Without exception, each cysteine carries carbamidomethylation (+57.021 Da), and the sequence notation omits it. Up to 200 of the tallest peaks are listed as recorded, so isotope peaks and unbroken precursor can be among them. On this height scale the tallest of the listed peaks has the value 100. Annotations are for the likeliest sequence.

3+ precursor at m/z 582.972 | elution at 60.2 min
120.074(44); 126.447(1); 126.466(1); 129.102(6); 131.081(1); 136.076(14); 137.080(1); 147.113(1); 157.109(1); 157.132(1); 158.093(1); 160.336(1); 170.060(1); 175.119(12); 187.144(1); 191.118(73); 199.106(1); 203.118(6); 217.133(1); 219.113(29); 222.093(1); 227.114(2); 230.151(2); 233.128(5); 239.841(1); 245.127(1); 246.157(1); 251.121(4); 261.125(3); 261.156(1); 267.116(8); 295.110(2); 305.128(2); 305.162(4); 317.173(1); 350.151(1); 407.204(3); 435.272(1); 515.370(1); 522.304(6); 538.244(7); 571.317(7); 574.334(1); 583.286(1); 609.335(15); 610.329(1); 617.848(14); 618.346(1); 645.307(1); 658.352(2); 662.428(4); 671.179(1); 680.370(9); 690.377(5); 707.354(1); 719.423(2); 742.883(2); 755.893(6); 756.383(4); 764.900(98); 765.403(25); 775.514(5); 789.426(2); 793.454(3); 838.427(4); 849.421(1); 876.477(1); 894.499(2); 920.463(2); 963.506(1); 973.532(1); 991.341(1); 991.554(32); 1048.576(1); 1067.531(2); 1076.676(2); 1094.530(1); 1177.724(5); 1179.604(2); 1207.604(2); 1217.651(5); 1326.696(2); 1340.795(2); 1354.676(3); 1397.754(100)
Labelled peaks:
136.076 → Imm-Y
137.080 → Imm-Y isotope
157.109 → y1-H2O
158.093 → y1-NH3
175.119 → y1
191.118 → a2
199.106 → internal PT
219.113 → b2
267.116 → internal MY-CO
295.110 → internal MY
305.162 → y2-NH3
350.151 → b3
407.204 → internal YSR
435.272 → y3
522.304 → y4
538.244 → internal MYSR
574.334 → y10++
609.335 → y5
617.848 → y11++
618.346 → y11++ isotope
680.370 → y6
690.377 → y12-H2O++
755.893 → y13-H2O++
756.383 → y13-NH3++
764.900 → y13++
765.403 → y13++ isotope
793.454 → y7
838.427 → y14++
894.499 → y8
973.532 → y9-H2O
991.554 → y9
1067.531 → b9
1207.604 → b11-H2O
1217.651 → y11-NH3
1397.754 → y12
Best match: AFMYSRPTLASSLFR
Estimated confidence: 99%
Modified residues: none
Molecular formula: C80H123N21O21S
Theoretical neutral mass: 1745.8923 Da
Source protein: CNH domain-containing protein (SMACR_02300, A0A8S9A1D7)
Taxon: Sordaria macrospora
Observed mass: 1745.894 Da

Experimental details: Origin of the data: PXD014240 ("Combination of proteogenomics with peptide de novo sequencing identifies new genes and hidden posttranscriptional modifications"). The analysed material came from Sordaria macrospora. Conditions of this sample: strain: R19027 (wild type); genotype: wild type; genome: PRJNA391581; material: mycelium; time: 7 days; medium: BMM liquid medium; method: trypsin digestion, pH 8. The digestion used trypsin.